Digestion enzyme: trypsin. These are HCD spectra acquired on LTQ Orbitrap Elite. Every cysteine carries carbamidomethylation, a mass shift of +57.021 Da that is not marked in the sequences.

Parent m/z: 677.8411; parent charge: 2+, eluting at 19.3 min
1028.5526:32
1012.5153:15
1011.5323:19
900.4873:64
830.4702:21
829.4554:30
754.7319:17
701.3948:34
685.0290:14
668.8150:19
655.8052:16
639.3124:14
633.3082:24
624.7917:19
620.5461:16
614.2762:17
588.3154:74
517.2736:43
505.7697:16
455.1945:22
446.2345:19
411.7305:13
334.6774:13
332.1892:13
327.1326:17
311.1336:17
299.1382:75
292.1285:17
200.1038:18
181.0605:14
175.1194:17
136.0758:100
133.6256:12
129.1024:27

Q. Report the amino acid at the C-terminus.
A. That is lysine (K).

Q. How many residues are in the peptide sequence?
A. A total of 12 residues.

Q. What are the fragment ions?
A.
* 332.1892 = y3 +QGK
* 446.2345 = y4 +N
* 517.2736 = y5 +A
* 588.3154 = y6 +A
* 701.3948 = y7 +I
* 829.4554 = y8 +Q
* 900.4873 = y9 +A
* 1028.5526 = y10 +Q
* 327.1326 = b2 +YY
* 455.1945 = b3 +Q
* 129.1024 = y1-H2O
* 1011.5323 = y10-NH3
* 299.1382 = a2
* 200.1038 = int. QA
* 292.1285 = int. YQ
* 136.0758 = imm. Y

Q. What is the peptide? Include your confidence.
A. YYQAQIAANQGK (0.99)

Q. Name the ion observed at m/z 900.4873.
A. The peak at m/z 900.4873 is the ion y9, which here means the last 9 residues (AQIAANQGK), charge 1+.

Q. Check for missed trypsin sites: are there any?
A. Missed cleavages: none.

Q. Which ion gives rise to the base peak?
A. It is imm. Y at m/z 136.0758: the immonium ion of tyrosine.

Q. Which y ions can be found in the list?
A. y3, y4, y5, y6, y7, y8, y9 and y10.